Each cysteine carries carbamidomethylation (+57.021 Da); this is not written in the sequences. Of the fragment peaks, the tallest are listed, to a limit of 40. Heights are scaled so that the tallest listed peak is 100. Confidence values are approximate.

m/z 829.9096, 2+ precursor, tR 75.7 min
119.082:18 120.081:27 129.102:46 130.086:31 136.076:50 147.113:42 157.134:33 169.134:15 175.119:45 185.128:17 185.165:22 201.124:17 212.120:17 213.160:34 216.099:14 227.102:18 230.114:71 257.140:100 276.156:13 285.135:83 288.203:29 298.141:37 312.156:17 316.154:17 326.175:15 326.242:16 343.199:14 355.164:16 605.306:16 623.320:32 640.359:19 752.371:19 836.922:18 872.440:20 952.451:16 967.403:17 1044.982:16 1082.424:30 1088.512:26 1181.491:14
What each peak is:
y1	147.11
b2	230.11
b3	343.20
y1-H2O	129.10
y1-NH3	130.09
b3-NH3	326.18
Interpretation: TQLWEAQAEVENIK [about even]

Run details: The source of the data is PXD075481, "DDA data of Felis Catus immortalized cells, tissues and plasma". Taxonomy: Felis catus. Peptides were produced with trypsin as the protease. Precursors were fragmented using HCD; instrument: Q Exactive HF.